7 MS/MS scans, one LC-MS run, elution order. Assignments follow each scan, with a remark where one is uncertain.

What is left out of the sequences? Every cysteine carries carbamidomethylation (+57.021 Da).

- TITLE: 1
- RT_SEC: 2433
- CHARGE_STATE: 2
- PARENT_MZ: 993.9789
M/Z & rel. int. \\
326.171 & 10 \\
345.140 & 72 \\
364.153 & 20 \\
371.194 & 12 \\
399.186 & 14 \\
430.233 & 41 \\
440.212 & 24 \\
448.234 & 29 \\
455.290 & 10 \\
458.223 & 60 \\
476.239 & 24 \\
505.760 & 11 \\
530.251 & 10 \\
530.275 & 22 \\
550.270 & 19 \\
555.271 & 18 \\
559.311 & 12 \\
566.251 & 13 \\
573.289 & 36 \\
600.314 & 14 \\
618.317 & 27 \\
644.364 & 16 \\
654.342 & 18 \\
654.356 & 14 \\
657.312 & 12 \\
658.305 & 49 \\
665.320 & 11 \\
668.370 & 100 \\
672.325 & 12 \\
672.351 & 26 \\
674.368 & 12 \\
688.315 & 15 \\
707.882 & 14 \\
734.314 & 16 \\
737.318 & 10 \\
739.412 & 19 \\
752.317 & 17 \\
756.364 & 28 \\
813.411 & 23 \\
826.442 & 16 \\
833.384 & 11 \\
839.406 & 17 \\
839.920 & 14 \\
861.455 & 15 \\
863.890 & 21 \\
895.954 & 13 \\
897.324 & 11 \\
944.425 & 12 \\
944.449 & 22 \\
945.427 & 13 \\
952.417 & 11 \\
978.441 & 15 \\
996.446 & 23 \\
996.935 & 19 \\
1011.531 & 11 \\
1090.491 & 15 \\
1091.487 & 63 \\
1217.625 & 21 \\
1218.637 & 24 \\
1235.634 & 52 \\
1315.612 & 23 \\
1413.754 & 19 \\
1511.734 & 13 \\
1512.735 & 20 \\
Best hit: SSSTLPVPQPS[+79.9663]SAPPTPTR (very likely); alternatively SSSTLPVPQPSS[+79.9663]APPTPTR (long shot)
Explained peaks (top candidate): 668.370 -> y6, 345.140 -> b4-H2O, 458.223 -> b5-H2O, 658.305 -> y12^2+, 573.289 -> b6, 448.234 -> y9-H3PO4^2+, 756.364 -> y14^2+, 672.351 -> b7, 476.239 -> b5, 1218.637 -> y12-H3PO4 13C, 1315.612 -> y12, 1217.625 -> y12-H3PO4, 1512.735 -> y14 13C, 739.412 -> y7, 1413.754 -> y14-H3PO4, 654.342 -> b7-H2O, 555.271 -> b6-H2O, 826.442 -> y8, 644.364 -> a7, 1090.491 -> y10, 1511.734 -> y14

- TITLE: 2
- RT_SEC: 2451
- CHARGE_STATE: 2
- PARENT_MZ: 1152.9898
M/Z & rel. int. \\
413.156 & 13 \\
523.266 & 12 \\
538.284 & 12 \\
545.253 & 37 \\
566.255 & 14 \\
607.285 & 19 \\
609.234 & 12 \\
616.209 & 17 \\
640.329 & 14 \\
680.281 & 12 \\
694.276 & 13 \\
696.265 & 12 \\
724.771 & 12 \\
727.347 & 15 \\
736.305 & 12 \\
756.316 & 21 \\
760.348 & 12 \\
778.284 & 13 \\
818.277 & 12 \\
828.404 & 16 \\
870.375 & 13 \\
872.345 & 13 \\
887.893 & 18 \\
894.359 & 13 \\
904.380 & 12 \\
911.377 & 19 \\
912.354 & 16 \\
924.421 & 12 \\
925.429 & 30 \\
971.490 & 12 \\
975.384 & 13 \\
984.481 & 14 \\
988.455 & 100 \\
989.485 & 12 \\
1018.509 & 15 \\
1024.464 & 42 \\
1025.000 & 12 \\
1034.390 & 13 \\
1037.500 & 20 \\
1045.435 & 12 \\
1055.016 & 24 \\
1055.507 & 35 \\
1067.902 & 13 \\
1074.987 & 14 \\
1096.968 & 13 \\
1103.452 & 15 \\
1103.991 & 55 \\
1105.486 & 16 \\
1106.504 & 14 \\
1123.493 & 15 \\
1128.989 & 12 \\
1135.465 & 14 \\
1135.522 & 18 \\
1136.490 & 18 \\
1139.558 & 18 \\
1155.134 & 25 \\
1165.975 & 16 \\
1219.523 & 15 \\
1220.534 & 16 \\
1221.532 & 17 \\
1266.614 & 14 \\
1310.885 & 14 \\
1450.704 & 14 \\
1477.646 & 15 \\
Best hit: ARS[+79.9663]VDALDDLT[+79.9663]PPSTAESGSR (likely)
Explained peaks: 988.455 -> y10, 1103.991 -> prec-H3PO4^2+, 925.429 -> b9-H3PO4, 756.316 -> b13^2+, 1136.490 -> b10, 1221.532 -> b11-H3PO4 13C2, 1220.534 -> b11-H3PO4 13C, 1219.523 -> b11-H3PO4, 609.234 -> b5, 680.281 -> b6

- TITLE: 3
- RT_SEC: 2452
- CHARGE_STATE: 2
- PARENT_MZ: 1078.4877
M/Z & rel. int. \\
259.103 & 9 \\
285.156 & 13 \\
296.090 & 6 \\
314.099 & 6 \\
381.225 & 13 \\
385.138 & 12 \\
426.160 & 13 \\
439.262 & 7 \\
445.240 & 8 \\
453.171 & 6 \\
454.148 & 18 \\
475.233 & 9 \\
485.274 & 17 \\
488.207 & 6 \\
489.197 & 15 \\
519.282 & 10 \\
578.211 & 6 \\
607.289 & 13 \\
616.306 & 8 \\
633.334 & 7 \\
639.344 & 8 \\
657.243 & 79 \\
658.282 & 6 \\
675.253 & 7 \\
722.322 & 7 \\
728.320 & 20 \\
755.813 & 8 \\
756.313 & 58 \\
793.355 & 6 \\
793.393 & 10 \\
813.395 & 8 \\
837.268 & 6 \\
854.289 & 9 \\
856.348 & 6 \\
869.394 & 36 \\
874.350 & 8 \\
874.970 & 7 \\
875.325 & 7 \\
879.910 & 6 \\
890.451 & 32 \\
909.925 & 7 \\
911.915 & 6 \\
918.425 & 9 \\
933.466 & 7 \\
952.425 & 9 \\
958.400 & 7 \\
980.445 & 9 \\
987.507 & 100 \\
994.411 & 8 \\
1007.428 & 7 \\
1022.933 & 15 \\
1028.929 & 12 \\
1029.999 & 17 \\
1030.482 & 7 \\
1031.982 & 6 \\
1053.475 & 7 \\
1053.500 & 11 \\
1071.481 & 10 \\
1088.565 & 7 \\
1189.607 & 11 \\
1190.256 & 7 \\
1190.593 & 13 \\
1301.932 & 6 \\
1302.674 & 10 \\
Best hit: [+42.0106]-S[+79.9663]SDASQGVITTPPPPSMPHK (very likely)
Explained peaks: 987.507 -> y9, 657.243 -> b7-H3PO4, 756.313 -> b8-H3PO4, 869.394 -> b9-H3PO4, 890.451 -> y8, 381.225 -> y3, 607.289 -> internal PPPPSM, 285.156 -> internal QGV, 385.138 -> b4-H3PO4, 1189.607 -> y11, 1302.674 -> y12, 793.393 -> y7, 1071.481 -> b11-H3PO4, 854.289 -> b8, 1088.565 -> y10, 314.099 -> b3-H3PO4, 837.268 -> b8-NH3

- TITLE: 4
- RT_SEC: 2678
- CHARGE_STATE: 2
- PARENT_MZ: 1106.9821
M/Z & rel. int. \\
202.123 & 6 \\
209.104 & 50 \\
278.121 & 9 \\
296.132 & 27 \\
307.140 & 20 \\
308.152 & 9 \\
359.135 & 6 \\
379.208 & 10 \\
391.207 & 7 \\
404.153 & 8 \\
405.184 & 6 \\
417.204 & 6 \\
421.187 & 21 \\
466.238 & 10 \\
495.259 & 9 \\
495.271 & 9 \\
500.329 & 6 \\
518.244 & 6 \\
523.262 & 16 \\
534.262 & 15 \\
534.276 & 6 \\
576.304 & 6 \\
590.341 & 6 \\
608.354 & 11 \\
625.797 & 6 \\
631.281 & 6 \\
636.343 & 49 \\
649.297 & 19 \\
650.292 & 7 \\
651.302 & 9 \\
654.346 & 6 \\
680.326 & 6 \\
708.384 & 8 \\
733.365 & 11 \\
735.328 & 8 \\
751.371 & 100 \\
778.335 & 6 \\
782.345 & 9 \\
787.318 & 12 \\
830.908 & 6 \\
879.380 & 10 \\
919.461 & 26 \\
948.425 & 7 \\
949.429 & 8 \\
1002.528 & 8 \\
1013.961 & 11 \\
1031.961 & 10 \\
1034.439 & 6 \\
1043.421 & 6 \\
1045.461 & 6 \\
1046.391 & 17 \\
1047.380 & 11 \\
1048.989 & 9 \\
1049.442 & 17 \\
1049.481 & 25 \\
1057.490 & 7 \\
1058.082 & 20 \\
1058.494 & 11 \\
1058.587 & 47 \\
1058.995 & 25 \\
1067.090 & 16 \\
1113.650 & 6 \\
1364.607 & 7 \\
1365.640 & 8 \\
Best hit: AHSLGGLDPAFTS[+79.9663]TEDLNCK (likely); alternatively AHSLGGLDPAFT[+79.9663]STEDLNCK (long shot); alternatively AHSLGGLDPAFTST[+79.9663]EDLNCK (long shot)
Explained peaks (top candidate): 751.371 -> b8, 209.104 -> b2, 636.343 -> b7, 296.132 -> b3, 919.461 -> b10, 421.187 -> y3, 307.140 -> y2, 649.297 -> y5, 1046.391 -> y8, 1049.442 -> y9-H3PO4, 523.262 -> b6, 608.354 -> a7, 733.365 -> b8-H2O, 879.380 -> y7, 466.238 -> b5, 278.121 -> b3-H2O, 404.153 -> y3-NH3, 949.429 -> y8-H3PO4 13C, 391.207 -> b4-H2O, 948.425 -> y8-H3PO4, 1364.607 -> y12-H3PO4, 631.281 -> y5-H2O, 778.335 -> y6, 534.276 -> y4

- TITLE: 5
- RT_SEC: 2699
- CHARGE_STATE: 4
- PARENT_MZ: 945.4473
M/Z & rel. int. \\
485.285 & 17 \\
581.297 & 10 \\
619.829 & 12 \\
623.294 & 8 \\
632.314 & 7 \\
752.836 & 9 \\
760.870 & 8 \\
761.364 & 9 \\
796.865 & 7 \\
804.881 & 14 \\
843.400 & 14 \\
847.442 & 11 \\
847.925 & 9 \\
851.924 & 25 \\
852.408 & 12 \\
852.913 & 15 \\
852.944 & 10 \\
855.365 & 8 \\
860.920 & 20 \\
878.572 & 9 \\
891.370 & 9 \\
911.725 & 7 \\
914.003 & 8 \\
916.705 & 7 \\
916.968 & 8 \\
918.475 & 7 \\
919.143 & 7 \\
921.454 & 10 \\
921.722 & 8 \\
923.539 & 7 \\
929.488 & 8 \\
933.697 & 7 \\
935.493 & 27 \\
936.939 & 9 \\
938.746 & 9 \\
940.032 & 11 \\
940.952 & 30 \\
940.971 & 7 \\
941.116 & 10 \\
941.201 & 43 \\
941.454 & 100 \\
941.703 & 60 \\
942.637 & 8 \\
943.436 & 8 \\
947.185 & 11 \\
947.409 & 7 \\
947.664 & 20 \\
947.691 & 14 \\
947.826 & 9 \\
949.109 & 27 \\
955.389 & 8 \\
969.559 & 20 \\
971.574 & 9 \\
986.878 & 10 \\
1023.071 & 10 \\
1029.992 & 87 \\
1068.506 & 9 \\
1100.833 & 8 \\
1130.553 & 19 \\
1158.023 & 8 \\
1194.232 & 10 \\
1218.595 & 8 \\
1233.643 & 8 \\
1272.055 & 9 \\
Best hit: QAAKPPDLNPETEESIPSRSS[+79.9663]PEGPDPPVLTEVSK (toss-up); alternatively QAAKPPDLNPETEESIPSRS[+79.9663]SPEGPDPPVLTEVSK (long shot); alternatively QAAKPPDLNPETEESIPS[+79.9663]RSSPEGPDPPVLTEVSK (long shot)
Explained peaks (top candidate): 941.454 -> prec-NH3^4+ 13C, 1029.992 -> y19^2+, 941.703 -> prec-NH3^4+ 13C2, 941.201 -> prec-NH3^4+, 940.952 -> prec-H2O^4+, 935.493 -> b9, 851.924 -> b16-H2O^2+, 860.920 -> b16^2+, 969.559 -> y9, 485.285 -> y9^2+, 852.913 -> b16-NH3^2+ 13C, 619.829 -> y12^2+, 852.408 -> b16-NH3^2+, 581.297 -> b11^2+, 1158.023 -> b21^2+, 760.870 -> b14^2+, 918.475 -> b9-NH3

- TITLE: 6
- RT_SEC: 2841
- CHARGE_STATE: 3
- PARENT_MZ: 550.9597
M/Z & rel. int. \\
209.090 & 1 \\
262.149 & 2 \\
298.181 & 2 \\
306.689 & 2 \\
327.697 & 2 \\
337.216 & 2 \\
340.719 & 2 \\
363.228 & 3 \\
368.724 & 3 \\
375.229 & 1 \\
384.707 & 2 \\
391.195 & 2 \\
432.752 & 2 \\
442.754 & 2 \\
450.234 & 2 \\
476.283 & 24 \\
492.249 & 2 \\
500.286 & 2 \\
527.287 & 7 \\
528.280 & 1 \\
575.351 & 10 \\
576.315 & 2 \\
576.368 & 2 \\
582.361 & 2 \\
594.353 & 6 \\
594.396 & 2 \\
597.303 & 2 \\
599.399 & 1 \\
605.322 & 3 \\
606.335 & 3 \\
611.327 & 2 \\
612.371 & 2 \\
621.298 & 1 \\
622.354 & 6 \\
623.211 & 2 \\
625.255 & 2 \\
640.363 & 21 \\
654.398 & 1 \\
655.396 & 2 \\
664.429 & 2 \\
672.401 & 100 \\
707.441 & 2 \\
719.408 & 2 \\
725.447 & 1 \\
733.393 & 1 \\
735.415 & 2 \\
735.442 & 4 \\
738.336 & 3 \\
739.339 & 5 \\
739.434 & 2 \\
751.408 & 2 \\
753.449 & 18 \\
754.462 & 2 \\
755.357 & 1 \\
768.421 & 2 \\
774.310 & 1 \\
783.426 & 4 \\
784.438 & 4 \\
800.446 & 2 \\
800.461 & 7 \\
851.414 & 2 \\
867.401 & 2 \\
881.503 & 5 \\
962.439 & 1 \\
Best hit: S[+79.9663]SKELLLQPVTISR (toss-up); alternatively SS[+79.9663]KELLLQPVTISR (toss-up)
Explained peaks (top candidate): 672.401 -> y6, 476.283 -> y4, 640.363 -> b6-H3PO4, 753.449 -> b7-H3PO4, 575.351 -> y5, 527.287 -> b5-H3PO4, 800.461 -> y7, 881.503 -> b8-H3PO4, 783.426 -> y7-NH3, 738.336 -> b6, 851.414 -> b7, 327.697 -> y6-H2O^2+, 625.255 -> b5, 262.149 -> y2, 375.229 -> y3, 654.398 -> y6-H2O, 962.439 -> b8-NH3

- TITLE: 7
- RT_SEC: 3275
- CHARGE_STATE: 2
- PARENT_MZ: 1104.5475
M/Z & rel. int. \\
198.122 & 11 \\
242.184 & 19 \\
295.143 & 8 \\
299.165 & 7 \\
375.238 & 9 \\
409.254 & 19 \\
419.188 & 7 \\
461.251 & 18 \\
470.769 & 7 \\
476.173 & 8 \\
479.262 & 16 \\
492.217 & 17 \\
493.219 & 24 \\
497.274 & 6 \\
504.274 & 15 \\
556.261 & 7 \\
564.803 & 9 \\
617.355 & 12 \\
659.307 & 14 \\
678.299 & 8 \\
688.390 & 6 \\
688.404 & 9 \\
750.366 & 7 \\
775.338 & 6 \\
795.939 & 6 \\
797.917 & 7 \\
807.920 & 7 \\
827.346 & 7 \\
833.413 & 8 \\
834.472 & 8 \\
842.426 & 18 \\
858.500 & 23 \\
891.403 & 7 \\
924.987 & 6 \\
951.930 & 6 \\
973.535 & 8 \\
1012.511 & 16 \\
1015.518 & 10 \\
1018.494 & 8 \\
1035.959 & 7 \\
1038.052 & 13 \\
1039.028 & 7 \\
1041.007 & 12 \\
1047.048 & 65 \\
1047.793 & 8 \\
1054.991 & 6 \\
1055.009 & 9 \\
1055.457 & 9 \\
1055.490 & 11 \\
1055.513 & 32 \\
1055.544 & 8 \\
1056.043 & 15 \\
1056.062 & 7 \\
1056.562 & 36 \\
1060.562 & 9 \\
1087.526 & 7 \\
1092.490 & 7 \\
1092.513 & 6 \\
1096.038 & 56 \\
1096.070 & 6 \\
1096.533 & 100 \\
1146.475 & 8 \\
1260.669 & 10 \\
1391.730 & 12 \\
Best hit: QGLKS[+79.9663]PQESLSDLGAIESLR (very likely)
Explained peaks: 1096.533 -> prec-NH3^2+ 13C, 1096.038 -> prec-NH3^2+, 858.500 -> y8, 409.254 -> b4-H2O, 842.426 -> y16-H3PO4^2+, 1056.043 -> prec-H3PO4^2+ 13C, 504.274 -> y4, 617.355 -> y5, 1260.669 -> y12, 375.238 -> y3, 688.404 -> y6, 1060.562 -> y10, 1055.544 -> prec-H3PO4^2+, 973.535 -> y9, 807.920 -> y15^2+, 891.403 -> y16^2+, 951.930 -> b18-H2O^2+

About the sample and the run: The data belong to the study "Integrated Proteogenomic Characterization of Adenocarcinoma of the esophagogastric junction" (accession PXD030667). organism=Homo sapiens. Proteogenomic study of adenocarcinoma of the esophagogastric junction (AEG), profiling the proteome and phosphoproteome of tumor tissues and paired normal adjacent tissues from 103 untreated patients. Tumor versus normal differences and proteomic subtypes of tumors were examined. Digest: trypsin. Data acquired on autoflex.